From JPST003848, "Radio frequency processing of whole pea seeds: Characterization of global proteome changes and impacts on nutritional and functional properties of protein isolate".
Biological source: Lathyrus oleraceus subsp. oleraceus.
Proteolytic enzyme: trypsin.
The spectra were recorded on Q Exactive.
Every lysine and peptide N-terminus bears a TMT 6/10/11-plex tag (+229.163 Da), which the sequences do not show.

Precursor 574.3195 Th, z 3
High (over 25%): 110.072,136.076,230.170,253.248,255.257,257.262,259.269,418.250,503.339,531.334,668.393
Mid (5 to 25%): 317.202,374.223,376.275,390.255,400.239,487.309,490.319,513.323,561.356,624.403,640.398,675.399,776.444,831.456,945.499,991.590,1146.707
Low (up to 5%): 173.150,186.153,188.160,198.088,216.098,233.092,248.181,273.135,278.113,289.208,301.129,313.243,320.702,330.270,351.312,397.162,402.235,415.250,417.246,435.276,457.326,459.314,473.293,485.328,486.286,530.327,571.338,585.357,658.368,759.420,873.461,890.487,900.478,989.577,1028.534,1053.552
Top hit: STIHYNTNANK
Match probability: 0.99
Mods: only the fixed ones; Calculated mass: 1719.9310 Da; Mass error: +3.3 ppm; Matched intensity: 70%; Bond coverage: 10 of 10; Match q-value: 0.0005; Source protein: p54 protein (p54, O49927); Position in protein: 337-347; Taxon: Pisum sativum
Ions assigned: 110.072 imm. H | 136.076 imm. Y | 198.088 int. NT-H2O | 216.098 int. NT | 230.170 whole tag | 273.135 int. HY-CO | 278.113 int. YN | 289.208 a(1) | 301.129 int. HY | 317.202 b(1) | 376.275 y(1) | 390.255 a(2) | 400.239 b(2)-H2O | 418.250 b(2) | 473.293 y(2)-NH3 | 490.319 y(2) | 503.339 a(3) | 513.323 b(3)-H2O | 531.334 b(3) | 561.356 y(3) | 640.398 a(4) | 658.368 y(4)-NH3 | 668.393 b(4) | 675.399 y(4) | 759.420 y(5)-NH3 | 776.444 y(5) | 831.456 b(5) | 873.461 y(6)-NH3 | 890.487 y(6) | 945.499 b(6) | 1028.534 b(7)-H2O | 1053.552 y(7)